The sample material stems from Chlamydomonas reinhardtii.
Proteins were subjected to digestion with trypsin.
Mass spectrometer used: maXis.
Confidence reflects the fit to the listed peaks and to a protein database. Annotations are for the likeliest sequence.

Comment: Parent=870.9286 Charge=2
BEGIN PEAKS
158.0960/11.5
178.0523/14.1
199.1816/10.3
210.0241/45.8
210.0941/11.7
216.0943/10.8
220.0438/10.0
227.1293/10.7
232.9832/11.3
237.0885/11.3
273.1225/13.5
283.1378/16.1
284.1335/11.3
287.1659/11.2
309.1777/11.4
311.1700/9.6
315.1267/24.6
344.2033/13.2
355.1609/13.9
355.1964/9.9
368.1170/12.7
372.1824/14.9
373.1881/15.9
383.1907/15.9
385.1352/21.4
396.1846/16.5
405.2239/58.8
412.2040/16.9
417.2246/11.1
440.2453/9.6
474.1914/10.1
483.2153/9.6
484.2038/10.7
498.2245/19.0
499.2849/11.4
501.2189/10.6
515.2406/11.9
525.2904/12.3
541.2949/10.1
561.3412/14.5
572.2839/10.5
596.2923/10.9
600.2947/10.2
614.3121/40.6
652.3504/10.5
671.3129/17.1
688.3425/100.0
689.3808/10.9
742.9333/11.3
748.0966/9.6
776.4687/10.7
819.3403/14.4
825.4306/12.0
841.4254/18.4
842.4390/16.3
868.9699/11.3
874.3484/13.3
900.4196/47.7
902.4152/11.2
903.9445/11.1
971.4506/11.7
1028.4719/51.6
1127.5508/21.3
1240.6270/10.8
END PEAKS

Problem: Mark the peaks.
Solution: b(3)-H2O at 283.1378, int(NAE) at 315.1267, b(4)-NH3 at 355.1609, b(4) at 372.1824, int(PADV) at 383.1907, y(3) at 405.2239, b(5)-H2O at 483.2153, b(5)-NH3 at 484.2038, b(5) at 501.2189, b(6)-H2O at 596.2923, b(6) at 614.3121, y(6)-NH3 at 671.3129, y(6) at 688.3425, b(9) at 841.4254, y(8) at 900.4196, y(9) at 971.4506, y(10) at 1028.4719, y(11) at 1127.5508, y(12) at 1240.6270

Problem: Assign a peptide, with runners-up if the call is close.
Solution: VSNAELVGAPDPADVMR
Confidence: high, 99%

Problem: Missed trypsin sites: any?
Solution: No, none.

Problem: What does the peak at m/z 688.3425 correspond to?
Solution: It is y(6) at m/z 688.3425: the last 6 residues (PADVMR), charge 1+.